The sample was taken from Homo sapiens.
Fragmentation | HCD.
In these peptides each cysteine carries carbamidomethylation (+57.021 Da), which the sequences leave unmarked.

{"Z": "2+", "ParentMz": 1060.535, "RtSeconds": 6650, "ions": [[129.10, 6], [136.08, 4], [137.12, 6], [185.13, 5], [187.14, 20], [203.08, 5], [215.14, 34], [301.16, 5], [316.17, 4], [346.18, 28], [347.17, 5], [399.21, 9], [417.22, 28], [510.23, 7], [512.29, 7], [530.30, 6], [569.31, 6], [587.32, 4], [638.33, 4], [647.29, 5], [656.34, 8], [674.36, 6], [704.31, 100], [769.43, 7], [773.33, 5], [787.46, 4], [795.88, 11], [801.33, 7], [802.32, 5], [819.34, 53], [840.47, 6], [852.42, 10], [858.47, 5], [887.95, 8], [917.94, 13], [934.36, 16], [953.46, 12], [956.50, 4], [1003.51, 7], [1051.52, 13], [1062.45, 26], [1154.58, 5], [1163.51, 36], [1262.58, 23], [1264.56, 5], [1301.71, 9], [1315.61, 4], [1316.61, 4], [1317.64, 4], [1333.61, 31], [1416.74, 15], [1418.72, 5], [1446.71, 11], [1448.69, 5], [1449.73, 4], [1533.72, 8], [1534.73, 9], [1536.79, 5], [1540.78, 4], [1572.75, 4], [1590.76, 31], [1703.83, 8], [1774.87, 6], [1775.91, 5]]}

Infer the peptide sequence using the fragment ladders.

With m/z 1060.535 and charge 2+, the precursor has a neutral mass of 2119.055 Da.

y series | from C-terminus | start H2O + H+ (19.018):
y(n) 510.23: +491.21 = an open gap
y(n) 647.29: +137.06 = H
y(n) 704.31: +57.02 = G
y(n) 819.34: +115.03 = D
y(n) 934.36: +115.02 = a mass that would fit D
y(n) 1062.45: +128.09 = K
y(n) 1163.51: +101.06 = T
y(n) 1262.58: +99.07 = V
y(n) 1333.61: +71.03 = A
y(n) 1446.71: +113.10 = L/I
y(n) 1590.76: +144.05 = maybe G + S; order not shown
y(n) 1703.83: +113.07 = L/I
y(n) 1774.87: +71.04 = A
Taking the last y ion from MH+ leaves 345.19 = an open gap

b ladder, starting at 1.007 for a proton, read from the N-terminus:
b2 215.14: +214.13 = maybe L/I + T; order not shown
b3 346.18: +131.04 = M
b4 417.22: +71.04 = A
b5 530.30: +113.08 = L/I
b6 587.32: +57.02 = G
b7 674.36: +87.04 = S
b9 858.47: +184.11 = maybe A + L/I; order not shown
b(n) 1301.71: +443.24 = an open gap
b(n) 1416.74: +115.03 = D

These singly charged ions give only part of the sequence: {214.13}MALGSLAVTK{115.02}DGH{491.21}. Mass does not tell L from I, so L stands for either.

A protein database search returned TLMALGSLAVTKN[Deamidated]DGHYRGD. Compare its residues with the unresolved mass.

TL weighs 214.132, for the gap of 214.13.
N[Deamidated] weighs 115.027, for the gap of 115.02.
YRGD weighs 491.213, for the gap of 491.21.
Total: 2119.037 Da calculated, 2119.055 Da from the precursor.

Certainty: 99%
Fragment ions: y(4)+ = 510.23, y(5)+ = 647.29, y(6)+ = 704.31, y(7)+ = 819.34, y(8)+ = 934.36, y(9)+ = 1062.45, y(10)+ = 1163.51, y(11)+ = 1262.58, y(12)+ = 1333.61, y(13)+ = 1446.71, y(14)+ = 1533.72, y(15)+ = 1590.76, y(15)++ = 795.88, y(16)+ = 1703.83, y(16)++ = 852.42, y(17)+ = 1774.87, y(17)++ = 887.95, y(18)++ = 953.46, b(2)+ = 215.14, b(3)+ = 346.18, b(4)+ = 417.22, b(5)+ = 530.30, b(6)+ = 587.32, b(7)+ = 674.36, b(9)+ = 858.47, b(13)+ = 1301.71, b(14)+ = 1416.74, y(7)-H2O+ = 801.33, y(7)-NH3+ = 802.32, y(12)-H2O+ = 1315.61, y(12)-NH3+ = 1316.61, y(15)-H2O+ = 1572.75, b(4)-H2O+ = 399.21, b(5)-H2O+ = 512.29, b(6)-H2O+ = 569.31, b(7)-H2O+ = 656.34, b(8)-H2O+ = 769.43, b(9)-H2O+ = 840.47, b(18)-H2O++ = 956.50, a(2)+ = 187.14, parent-H2O++ = 1051.52, int AL = 185.13, int MA = 203.08, int LMA = 316.17, Y immonium = 136.08, y(14)+ isotope = 1534.73